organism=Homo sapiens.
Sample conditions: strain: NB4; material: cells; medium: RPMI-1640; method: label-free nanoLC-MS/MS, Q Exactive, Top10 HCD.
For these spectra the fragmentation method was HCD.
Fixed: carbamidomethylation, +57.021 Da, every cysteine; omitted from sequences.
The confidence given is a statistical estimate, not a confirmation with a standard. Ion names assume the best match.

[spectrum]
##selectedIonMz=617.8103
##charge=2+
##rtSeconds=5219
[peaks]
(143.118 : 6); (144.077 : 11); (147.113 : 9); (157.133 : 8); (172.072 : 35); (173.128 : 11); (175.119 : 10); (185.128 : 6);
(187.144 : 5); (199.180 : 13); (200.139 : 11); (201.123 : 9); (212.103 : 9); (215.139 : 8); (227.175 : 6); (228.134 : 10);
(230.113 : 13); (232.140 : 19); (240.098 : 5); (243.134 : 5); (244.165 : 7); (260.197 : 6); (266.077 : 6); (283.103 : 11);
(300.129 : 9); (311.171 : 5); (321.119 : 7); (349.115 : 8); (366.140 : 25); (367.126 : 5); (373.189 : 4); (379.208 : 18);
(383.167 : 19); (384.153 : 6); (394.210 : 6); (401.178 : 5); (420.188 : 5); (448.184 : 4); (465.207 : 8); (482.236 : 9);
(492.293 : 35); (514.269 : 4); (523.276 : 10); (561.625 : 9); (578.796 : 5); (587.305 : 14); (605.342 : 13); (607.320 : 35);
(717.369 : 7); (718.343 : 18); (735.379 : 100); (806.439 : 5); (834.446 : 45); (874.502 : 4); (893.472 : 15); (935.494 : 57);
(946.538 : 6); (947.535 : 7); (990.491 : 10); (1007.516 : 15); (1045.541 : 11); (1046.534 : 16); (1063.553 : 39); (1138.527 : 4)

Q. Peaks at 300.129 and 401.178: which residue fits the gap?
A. Peak-to-peak difference 101.049; matches threonine (T), residue mass 101.048.

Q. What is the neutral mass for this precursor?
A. With 1.00728 as the proton mass, (m/z − 1.00728) × 2 = 1233.606 Da.

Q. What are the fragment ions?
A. {"175.119": "y1 +R", "232.140": "y2 +G", "379.208": "y3 +F", "492.293": "y4 +L", "607.320": "y5 +D", "735.379": "y6 +Q", "834.446": "y7 +V", "935.494": "y8 +T", "1063.553": "y9 +Q", "172.072": "b1 +(+43.01)-Q", "300.129": "b2 +Q", "401.178": "b3 +T", "717.369": "y6-H2O", "1045.541": "y9-H2O", "1046.534": "y9-NH3", "523.276": "y9-H2O++", "283.103": "b2-NH3", "383.167": "b3-H2O", "384.153": "b3-NH3", "482.236": "b4-H2O", "144.077": "a1", "173.128": "int(TV-CO)", "200.139": "int(VQ-CO)", "201.123": "int(TV)", "212.103": "int(QT-H2O)", "228.134": "int(VQ)", "230.113": "int(QT)"}

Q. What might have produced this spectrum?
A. (+43.01)-QQTVQDLFGR (secure)

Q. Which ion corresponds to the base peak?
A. At m/z 735.379 the ion is y6, which denotes the last 6 residues (QDLFGR), charge 1+.

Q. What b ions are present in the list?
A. b1, b2 and b3.

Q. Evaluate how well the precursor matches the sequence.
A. Theoretical m/z = 617.8124, thus error = -3.4 ppm.